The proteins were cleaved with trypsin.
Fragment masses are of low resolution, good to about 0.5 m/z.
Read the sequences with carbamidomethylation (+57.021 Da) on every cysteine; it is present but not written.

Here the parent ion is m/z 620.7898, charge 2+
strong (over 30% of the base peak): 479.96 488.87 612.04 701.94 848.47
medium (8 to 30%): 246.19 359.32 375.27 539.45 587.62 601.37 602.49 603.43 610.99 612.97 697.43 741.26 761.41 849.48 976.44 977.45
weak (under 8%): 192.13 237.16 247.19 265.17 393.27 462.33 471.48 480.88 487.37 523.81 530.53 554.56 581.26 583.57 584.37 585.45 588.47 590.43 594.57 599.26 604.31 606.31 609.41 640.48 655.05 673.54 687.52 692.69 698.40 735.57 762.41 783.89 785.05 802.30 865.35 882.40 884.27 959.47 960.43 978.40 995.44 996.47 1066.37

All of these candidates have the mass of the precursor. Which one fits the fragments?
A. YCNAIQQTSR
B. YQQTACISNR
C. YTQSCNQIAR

(C)
The b and y ions that match come to 2 for A, 4 for B and 16 for C.

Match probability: 99%
Annotation:
246.19: y2 +AR
359.32: y3 +I
487.37: y4 +Q
601.37: y5 +N
761.41: y6 +C
848.47: y7 +S
976.44: y8 +Q
488.87: y8++
539.45: y9++ +T
265.17: b2 +YT
393.27: b3 +Q
882.40: b7
995.44: b8 +I
959.47: y8-NH3
479.96: y8-H2O++
375.27: b3-H2O
462.33: b4-H2O
865.35: b7-NH3
237.16: a2
612.04: p-H2O++
762.41: y6 13C
849.48: y7 13C
996.47: b8 13C